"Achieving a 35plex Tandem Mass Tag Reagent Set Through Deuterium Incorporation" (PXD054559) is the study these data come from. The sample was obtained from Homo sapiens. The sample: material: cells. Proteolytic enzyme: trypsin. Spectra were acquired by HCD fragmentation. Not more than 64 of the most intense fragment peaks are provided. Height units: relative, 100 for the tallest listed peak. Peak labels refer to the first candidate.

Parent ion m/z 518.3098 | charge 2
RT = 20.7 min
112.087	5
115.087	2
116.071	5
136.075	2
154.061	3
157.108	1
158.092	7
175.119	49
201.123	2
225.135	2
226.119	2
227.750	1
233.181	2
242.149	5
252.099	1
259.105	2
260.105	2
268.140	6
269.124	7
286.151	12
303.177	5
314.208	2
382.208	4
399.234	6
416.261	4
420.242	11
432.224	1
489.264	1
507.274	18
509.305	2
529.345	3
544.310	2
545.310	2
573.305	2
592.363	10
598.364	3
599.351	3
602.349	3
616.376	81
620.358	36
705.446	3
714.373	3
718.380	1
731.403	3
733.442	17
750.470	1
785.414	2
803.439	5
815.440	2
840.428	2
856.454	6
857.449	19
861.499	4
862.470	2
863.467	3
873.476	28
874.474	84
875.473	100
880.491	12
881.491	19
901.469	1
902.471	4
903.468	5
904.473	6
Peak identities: imm R-17 = 112.087 | y1-18 = 157.108 | y1-17 = 158.092 | y1 = 175.119 | int. SL = 201.123 | int. LAG = 242.149 | y3-17 = 286.151 | y3 = 303.177 | int. SLL = 314.208 | y4-17 = 399.234 | y4 = 416.261 | b1 = 420.242 | b2-18 = 489.264 | b2 = 507.274 | p-18^2 = 509.305 | y5 = 529.345 | a3 = 592.363 | y6-18 = 598.364 | y6-17 = 599.351 | b3-18 = 602.349 | y6 = 616.376 | b3 = 620.358 | a4 = 705.446 | b4 = 733.442 | b6 = 861.499
Rank 1: [+304.2071]-DSLLAGR (confidence 0.70); or [+304.2071]-DSLALGR (confidence 0.05)
Two adjacent residues could be the other way round.